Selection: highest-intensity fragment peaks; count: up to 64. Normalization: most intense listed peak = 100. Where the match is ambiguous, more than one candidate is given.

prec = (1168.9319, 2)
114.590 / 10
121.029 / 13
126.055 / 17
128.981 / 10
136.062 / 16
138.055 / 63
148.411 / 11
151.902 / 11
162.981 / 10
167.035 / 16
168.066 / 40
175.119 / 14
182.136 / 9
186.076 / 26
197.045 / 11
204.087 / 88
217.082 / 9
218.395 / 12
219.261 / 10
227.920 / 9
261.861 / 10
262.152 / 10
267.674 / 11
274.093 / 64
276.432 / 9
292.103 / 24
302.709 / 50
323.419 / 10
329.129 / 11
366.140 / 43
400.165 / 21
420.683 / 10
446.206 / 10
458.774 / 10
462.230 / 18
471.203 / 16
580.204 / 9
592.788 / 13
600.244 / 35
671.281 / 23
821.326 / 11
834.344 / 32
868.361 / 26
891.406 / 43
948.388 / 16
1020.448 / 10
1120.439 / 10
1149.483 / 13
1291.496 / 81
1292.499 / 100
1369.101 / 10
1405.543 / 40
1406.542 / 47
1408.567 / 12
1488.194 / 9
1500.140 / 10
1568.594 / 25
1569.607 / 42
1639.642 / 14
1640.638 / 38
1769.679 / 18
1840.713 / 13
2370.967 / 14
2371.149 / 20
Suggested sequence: AS[Phospho]VC[Carbamidomethyl]AEAYNPDEEEDDAESR
Match confidence: 0.99
Next best: none
PTMs: phosphorylation on S2 and carbamidomethylation on C4; Chemical formula: C89H134N25O45PS; Theoretical neutral mass: 2335.8424 Da; Precursor mass error: +2.9 ppm; Intensity explained: 38%; Bonds covered: 8 of 19; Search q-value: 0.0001; From protein: cAMP-dependent protein kinase type II-beta regulatory subunit (PRKAR2B, P31323); Location: 113-132; Protein's organism: Homo sapiens; Precursor neutral mass: 2335.849 Da; Stretches of unproven order: A1-E6, P10-E13, E14-D16, A17-E18
Labelled peaks: y_1+ (175.119), y_2+ (262.152), b_4-H3PO4+ (400.165), internal-AYNP (446.206), y_4+ (462.230), b_5-H3PO4+ (471.203), b_6-H3PO4+ (600.244), b_7-H3PO4+ (671.281), y_7+ (821.326), b_8-H3PO4+ (834.344), b_9-H3PO4+ (948.388), y_11+ (1291.496), y_11+ isotope (1292.499), y_12+ (1405.543), y_12+ isotope (1406.542), y_13+ (1568.594), y_13+ isotope (1569.607), y_14+ (1639.642)

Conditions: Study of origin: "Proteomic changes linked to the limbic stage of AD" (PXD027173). The sample was taken from Homo sapiens. Sample conditions: material: brain tissue, hippocampal formation; clinical group: Alzheimer's disease (Braak stage III-IV); extract: Fe(III)-IMAC phosphopeptide enrichment. The enzyme used for digestion was trypsin. Setup: Q Exactive HF, HCD.